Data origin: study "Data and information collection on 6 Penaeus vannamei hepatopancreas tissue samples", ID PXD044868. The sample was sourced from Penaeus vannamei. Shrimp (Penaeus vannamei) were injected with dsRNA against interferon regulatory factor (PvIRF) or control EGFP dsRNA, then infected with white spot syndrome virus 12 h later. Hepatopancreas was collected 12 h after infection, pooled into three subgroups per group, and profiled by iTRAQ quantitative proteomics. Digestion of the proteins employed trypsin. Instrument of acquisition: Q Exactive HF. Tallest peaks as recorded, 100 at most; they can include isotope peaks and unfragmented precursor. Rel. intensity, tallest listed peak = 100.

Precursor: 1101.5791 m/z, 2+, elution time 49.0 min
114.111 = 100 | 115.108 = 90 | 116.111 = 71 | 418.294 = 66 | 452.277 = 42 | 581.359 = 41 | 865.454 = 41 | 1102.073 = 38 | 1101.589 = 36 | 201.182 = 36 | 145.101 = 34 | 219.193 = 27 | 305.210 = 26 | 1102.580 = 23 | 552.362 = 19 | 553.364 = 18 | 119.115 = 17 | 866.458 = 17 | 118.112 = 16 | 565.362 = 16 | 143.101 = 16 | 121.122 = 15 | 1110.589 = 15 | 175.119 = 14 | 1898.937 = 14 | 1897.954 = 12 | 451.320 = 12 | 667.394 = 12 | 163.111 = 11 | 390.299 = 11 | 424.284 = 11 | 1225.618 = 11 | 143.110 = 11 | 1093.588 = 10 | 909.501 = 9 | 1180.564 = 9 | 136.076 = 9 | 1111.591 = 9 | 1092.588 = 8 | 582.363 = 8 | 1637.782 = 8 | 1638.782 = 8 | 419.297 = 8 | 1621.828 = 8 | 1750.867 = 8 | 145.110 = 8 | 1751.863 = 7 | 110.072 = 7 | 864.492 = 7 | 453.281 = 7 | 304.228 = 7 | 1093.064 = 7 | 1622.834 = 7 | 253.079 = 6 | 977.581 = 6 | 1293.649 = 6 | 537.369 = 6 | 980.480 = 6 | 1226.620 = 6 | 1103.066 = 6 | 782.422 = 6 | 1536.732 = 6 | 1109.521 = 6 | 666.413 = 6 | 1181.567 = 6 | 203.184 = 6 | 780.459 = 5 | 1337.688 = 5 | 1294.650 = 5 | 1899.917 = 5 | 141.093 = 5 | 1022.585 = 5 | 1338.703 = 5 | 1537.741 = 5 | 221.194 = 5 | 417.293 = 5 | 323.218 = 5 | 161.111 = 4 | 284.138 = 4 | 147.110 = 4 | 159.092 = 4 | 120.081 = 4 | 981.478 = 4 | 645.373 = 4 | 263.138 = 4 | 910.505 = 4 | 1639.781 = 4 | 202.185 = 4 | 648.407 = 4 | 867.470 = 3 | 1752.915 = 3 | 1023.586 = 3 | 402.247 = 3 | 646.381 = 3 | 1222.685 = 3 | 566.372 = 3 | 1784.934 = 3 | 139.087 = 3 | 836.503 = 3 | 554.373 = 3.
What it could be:
  [+304.2054]-FLTNELAEDGYSGVQVR (90%)
Monoisotopic mass: 2201.1271 Da
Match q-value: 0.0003
Protein: 40S ribosomal protein S3 (C7M84_019115, A0A423SFL3)
Residues: 46-62
Protein's organism: Penaeus vannamei
Explained peaks:
- 175.119: y1 +R
- 402.247: y3 +QV
- 645.373: y6 +SGV
- 865.454: y8 +GY
- 980.480: y9 +D
- 1109.521: y10 +E
- 1180.564: y11 +A
- 1293.649: y12 +L
- 1536.732: y14 +NE
- 1637.782: y15 +T
- 1750.867: y16 +L
- 452.277: b1 +[+304.2054]-F
- 565.362: b2 +L
- 666.413: b3 +T
- 780.459: b4 +N
- 909.501: b5 +E
- 1022.585: b6 +L
- 1337.688: b9 +AED
- 648.407: b3-H2O
- 424.284: a1
- 537.369: a2
- 1093.064: p-NH3++
- 136.076: immonium Y
- 114.111: reporter
- 115.108: reporter
- 116.111: reporter
- 118.112: reporter
- 119.115: reporter
- 121.122: reporter
- 453.281: b1 M+1
- 646.381: y6 M+1
- 866.458: y8 M+1
- 910.505: b5 M+1
- 981.478: y9 M+1
- 1023.586: b6 M+1
- 1181.567: y11 M+1
- 1294.650: y12 M+1
- 1338.703: b9 M+1
- 1537.741: y14 M+1
- 1638.782: y15 M+1
- 1639.781: y15 M+2
- 1751.863: y16 M+1